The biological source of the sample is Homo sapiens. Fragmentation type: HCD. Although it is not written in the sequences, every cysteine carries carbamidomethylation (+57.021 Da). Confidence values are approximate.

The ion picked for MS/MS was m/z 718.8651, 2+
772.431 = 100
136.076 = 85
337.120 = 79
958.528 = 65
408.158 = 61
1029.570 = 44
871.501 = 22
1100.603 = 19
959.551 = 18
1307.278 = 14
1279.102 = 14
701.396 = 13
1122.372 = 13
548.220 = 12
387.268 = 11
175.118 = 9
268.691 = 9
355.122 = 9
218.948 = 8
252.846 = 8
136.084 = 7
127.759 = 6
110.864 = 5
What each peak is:
y1 +R: 175.118
y3 +LV: 387.268
y6 +NAE: 701.396
y7 +A: 772.431
y8 +V: 871.501
y9 +S: 958.528
y10 +A: 1029.570
y11 +A: 1100.603
b2 +[+42.0106]-MY: 337.120
b3 +A: 408.158
b5-H2O: 548.220
imm(Y): 136.076
Candidate sequences:
1. [+42.0106]-MYAASVANAELVR | very strong
Modified residues: acetylation on the N-terminus; Formula: C62H101N17O20S; Calculated mass: 1435.7130 Da; Source protein: Ankyrin repeat, SAM and basic leucine zipper domain-containing protein 1 (ASZ1, Q8WWH4); Residues: 84-96; Taxon: Homo sapiens